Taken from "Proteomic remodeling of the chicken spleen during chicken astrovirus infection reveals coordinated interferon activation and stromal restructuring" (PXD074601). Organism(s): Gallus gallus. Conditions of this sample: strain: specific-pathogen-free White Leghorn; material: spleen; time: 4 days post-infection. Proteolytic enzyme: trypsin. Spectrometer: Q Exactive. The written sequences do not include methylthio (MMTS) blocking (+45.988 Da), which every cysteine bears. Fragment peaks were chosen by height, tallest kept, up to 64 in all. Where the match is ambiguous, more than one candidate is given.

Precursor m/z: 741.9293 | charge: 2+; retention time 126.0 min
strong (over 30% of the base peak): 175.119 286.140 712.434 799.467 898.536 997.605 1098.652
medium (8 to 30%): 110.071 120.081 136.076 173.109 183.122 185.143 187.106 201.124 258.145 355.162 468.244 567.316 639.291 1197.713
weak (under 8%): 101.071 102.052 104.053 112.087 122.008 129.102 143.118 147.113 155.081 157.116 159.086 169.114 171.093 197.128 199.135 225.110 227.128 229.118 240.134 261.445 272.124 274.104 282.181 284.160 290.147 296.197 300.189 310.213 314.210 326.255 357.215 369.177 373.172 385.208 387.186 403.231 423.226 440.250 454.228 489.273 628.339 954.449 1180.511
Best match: GDIVTVVSPVLLDR
Confidence: 0.99
Other candidates: none close
Molecular formula: C66H115N17O21 | Precursor mass error: -0.9 ppm | Bonds covered: 9 of 13 | Source protein: Cadherin-13 (CDH13, P33150) | Precursor neutral mass: 1481.844 Da | Order not fixed by the main ion series: G1-I3, P9-L11
Peak assignments:
m/z 112.087: immonium R-NH3
m/z 175.119: y1
m/z 187.106: internal VS
m/z 197.128: internal PV
m/z 201.124: internal VT
m/z 229.118: internal DI
m/z 258.145: a3
m/z 284.160: internal VSP
m/z 286.140: b3
m/z 290.147: y2
m/z 296.197: internal IVT-H2O
m/z 310.213: internal PVL
m/z 314.210: internal IVT
m/z 357.215: a4
m/z 385.208: b4
m/z 403.231: y3
m/z 468.244: b5-H2O
m/z 567.316: b6-H2O
m/z 712.434: y6
m/z 799.467: y7
m/z 898.536: y8
m/z 997.605: y9
m/z 1098.652: y10
m/z 1197.713: y11